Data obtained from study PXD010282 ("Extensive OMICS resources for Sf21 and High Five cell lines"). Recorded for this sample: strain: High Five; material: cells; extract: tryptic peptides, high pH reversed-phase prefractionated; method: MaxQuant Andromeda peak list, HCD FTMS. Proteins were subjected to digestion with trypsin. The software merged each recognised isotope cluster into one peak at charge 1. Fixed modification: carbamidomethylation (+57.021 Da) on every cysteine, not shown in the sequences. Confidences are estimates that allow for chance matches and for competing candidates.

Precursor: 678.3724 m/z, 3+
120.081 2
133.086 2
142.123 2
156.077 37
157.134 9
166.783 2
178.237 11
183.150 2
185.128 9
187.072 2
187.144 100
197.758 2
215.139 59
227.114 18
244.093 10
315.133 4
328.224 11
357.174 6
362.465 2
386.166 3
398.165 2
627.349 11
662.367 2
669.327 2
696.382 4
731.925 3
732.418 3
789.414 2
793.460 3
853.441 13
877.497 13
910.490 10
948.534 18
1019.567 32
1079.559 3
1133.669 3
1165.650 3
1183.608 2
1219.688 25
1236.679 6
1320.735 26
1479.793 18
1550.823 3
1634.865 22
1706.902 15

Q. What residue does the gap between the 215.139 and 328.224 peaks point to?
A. Difference 113.085, in line with leucine or isoleucine (L/I) (residue mass 113.084).

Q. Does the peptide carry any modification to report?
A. No, there is none to report.

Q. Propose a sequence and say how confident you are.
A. TILAGDAATSIAAHLSSLLAH
How sure: 0.99

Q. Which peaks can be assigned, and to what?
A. 156.08 is y1, 157.13 is int. LA-CO, 185.13 is int. LA, 187.07 is int. DA, 187.14 is a2, 215.14 is b2, 227.11 is y2, 244.09 is int. AGD, 315.13 is int. AGDA, 328.22 is b3, 627.35 is y6, 696.38 is y14²⁺, 789.41 is y16²⁺, 853.44 is y18²⁺, 877.50 is y8, 948.53 is y9, 1019.57 is y10, 1219.69 is y12, 1320.74 is y13, 1634.87 is y17

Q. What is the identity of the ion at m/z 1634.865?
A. That's y17 at m/z 1634.865, in other words the last 17 residues (GDAATSIAAHLSSLLAH), charge 1+.

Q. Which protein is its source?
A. Fatty acid synthase (LOC113498344, A0A7E5W0P0, Trichoplusia ni), residues 2375 to 2395.

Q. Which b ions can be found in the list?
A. b2 and b3.

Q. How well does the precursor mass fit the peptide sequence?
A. Since the calculated m/z is 678.3724, the error works out to 0.0 ppm.